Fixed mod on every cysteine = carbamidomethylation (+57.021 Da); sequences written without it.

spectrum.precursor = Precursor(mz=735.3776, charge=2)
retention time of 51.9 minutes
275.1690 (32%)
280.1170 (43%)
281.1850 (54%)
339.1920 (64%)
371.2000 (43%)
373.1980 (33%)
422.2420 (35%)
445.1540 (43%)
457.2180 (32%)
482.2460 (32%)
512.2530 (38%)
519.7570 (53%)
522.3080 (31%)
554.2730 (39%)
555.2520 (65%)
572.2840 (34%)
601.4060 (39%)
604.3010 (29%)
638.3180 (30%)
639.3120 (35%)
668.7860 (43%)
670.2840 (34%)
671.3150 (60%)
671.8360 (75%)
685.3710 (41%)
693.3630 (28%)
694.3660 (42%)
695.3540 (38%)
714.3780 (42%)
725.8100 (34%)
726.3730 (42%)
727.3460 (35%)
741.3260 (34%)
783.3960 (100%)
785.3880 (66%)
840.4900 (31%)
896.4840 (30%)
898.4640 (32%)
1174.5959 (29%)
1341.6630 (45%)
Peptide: KPMSQIFSEFAGK
Posterior probability: 99%
Competing matches: none found
Elemental formula: C67H104N16O19S
Mass error: +1.5 ppm
Share of listed intensity explained: 27%
Taxon: Chlamydomonas reinhardtii
Annotation:
275.1690 (32%) y(3)
280.1170 (43%) ?
281.1850 (54%) ?
339.1920 (64%) ?
371.2000 (43%) ?
373.1980 (33%) ?
422.2420 (35%) y(4)
445.1540 (43%) ?
457.2180 (32%) ?
482.2460 (32%) ?
512.2530 (38%) ?
519.7570 (53%) ?
522.3080 (31%) ?
554.2730 (39%) b(5)-H2O
555.2520 (65%) b(5)-NH3
572.2840 (34%) b(5)
601.4060 (39%) ?
604.3010 (29%) ?
638.3180 (30%) y(6)
639.3120 (35%) ?
668.7860 (43%) ?
670.2840 (34%) ?
671.3150 (60%) ?
671.8360 (75%) ?
685.3710 (41%) b(6)
693.3630 (28%) ?
694.3660 (42%) ?
695.3540 (38%) ?
714.3780 (42%) ?
725.8100 (34%) ?
726.3730 (42%) prec-H2O++
727.3460 (35%) ?
741.3260 (34%) ?
783.3960 (100%) ?
785.3880 (66%) y(7)
840.4900 (31%) ?
896.4840 (30%) ?
898.4640 (32%) y(8)
1174.5959 (29%) ?
1341.6630 (45%) y(12)

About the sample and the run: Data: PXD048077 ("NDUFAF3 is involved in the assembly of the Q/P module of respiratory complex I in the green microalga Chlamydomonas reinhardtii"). The sample was sourced from Chlamydomonas reinhardtii. Sample details: material: purified mitochondria; extract: immunoprecipitation eluate. The protease used was trypsin. The spectra were recorded on Q Exactive.